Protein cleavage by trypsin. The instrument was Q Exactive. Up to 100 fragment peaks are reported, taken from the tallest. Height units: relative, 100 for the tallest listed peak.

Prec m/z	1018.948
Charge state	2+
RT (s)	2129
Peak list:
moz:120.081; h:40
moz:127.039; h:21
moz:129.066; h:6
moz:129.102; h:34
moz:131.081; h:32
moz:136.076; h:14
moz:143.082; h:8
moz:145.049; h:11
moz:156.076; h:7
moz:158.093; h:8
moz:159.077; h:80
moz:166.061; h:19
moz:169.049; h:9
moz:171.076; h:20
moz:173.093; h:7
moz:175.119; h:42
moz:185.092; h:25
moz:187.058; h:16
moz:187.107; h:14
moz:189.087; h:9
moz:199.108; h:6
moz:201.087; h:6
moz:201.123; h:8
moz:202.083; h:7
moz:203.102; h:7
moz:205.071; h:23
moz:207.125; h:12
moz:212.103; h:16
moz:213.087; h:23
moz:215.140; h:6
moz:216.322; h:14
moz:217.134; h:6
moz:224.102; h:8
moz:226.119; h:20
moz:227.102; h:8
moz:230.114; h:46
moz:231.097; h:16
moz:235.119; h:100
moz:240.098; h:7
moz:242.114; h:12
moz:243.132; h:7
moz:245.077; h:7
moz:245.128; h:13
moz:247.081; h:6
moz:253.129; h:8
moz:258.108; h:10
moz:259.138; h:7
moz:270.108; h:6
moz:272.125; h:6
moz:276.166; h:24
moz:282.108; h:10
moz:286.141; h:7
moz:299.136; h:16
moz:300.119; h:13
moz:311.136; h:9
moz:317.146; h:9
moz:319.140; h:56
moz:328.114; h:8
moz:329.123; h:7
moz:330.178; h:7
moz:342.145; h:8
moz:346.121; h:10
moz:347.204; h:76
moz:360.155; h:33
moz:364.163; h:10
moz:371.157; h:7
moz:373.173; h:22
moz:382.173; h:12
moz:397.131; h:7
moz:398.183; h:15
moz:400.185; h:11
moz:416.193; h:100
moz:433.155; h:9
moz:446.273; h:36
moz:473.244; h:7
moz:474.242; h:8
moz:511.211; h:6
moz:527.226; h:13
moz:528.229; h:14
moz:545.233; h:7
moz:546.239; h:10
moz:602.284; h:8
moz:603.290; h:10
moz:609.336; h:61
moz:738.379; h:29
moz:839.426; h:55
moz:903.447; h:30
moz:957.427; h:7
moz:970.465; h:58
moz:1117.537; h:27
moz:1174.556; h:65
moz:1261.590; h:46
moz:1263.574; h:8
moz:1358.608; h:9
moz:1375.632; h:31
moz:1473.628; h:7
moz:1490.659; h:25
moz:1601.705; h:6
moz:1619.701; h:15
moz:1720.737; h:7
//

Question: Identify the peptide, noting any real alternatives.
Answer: SAASTEDNSGFMTEYVATR 99%

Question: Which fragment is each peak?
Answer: 159.08 = b2 | 347.20 = y3 | 1174.56 = y10 | 609.34 = y5 | 970.47 = y8 | 839.43 = y7 | 230.11 = b3 | 1261.59 = y11 | 175.12 = y1 | 120.08 = F immonium | 446.27 = y4 | 131.08 = a2 | 1375.63 = y12 | 738.38 = y6 | 1117.54 = y9 | 1490.66 = y13 | 276.17 = y2 | 213.09 = internal TE-H2O | 171.08 = internal ST-H2O | 212.10 = b3-H2O | 231.10 = internal TE | 299.14 = b4-H2O | 1619.70 = y14 | 136.08 = Y immonium | 400.19 = b5-H2O | 433.16 = internal STED | 189.09 = internal ST | 1358.61 = y12-NH3 | 317.15 = b4 | 158.09 = y1-NH3 | 143.08 = internal AA | 245.08 = internal ED | 330.18 = y3-NH3 | 203.10 = internal TE-CO | 1720.74 = y15 | 1473.63 = y13-NH3 | 173.09 = internal AT | 202.08 = internal NS | 259.14 = y2-NH3 | 1601.71 = y14-H2O